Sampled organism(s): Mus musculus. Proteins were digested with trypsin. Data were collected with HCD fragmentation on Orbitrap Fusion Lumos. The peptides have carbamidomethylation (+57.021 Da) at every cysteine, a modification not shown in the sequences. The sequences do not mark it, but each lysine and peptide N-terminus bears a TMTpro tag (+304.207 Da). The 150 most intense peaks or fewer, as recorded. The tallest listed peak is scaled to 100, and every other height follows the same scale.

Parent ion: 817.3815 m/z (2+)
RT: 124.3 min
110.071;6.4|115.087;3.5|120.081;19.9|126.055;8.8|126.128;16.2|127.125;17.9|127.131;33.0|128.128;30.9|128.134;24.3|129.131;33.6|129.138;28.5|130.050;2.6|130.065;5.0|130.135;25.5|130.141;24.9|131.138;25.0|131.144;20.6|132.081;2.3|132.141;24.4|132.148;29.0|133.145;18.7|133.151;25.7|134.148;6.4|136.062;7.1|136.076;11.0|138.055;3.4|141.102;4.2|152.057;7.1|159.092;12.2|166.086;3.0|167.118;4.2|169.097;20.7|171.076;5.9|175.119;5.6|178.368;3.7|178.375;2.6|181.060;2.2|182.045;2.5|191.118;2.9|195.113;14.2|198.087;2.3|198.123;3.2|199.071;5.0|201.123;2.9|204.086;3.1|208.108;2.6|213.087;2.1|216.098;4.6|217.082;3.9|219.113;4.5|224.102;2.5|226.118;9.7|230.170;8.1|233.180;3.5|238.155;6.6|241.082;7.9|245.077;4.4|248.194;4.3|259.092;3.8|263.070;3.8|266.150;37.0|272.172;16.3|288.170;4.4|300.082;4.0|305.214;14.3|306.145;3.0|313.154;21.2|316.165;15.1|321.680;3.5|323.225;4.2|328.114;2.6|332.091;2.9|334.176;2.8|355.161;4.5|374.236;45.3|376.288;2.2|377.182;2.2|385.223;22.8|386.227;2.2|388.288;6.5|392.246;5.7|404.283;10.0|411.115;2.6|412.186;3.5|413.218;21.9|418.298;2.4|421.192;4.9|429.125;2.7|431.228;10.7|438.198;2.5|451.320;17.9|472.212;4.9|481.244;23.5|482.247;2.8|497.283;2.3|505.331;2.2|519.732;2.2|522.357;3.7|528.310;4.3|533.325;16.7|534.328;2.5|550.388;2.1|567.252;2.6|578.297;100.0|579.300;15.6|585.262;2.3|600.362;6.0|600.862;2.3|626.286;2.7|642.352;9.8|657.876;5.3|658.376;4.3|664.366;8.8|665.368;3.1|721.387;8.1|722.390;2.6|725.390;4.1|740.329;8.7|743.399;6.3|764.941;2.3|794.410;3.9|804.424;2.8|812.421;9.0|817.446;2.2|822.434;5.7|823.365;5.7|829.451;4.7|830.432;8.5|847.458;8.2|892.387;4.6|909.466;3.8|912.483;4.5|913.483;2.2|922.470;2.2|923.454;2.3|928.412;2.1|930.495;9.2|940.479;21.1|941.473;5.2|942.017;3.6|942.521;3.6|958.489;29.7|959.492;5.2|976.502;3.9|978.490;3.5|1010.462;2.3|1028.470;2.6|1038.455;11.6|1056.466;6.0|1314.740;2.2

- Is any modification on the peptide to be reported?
  Yes, as follows: phosphorylation on S1.

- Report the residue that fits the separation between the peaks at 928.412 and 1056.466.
  The step is 128.054; glutamine (Q) has residue mass 128.059 and matches it.

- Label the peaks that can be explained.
  166.086 y1; 313.154 y2; 481.244 y4; 578.297 y5; 472.212 b1; 626.286 b3; 740.329 b4; 928.412 b6; 1056.466 b7; 528.310 b3-98; 642.352 b4-98; 743.399 b5-98; 823.365 b5-18; 830.432 b6-98; 958.489 b7-98; 1038.455 b7-18; 1028.470 a7; 266.150 int. PPA; 316.165 int. PAF; 413.218 int. PPAF; 585.262 int. PGNTSQ; 120.081 Imm-F; 305.214 intact tag; 126.128 reporter; 127.125 reporter; 127.131 reporter; 128.128 reporter; 128.134 reporter; 129.131 reporter; 129.138 reporter; 130.135 reporter; 130.141 reporter; 131.138 reporter; 131.144 reporter; 132.141 reporter; 132.148 reporter; 133.145 reporter; 133.151 reporter; 134.148 reporter; 482.247 y4 isotope; 579.300 y5 isotope; 959.492 b7-98 isotope

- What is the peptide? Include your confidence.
  S[Phospho]PGNTSQPPAFF - 0.99

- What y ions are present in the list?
  y1, y2, y4 and y5.

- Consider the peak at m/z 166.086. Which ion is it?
  m/z: 166.086 | Ion: y1 | Description: the last residue (F), charge 1+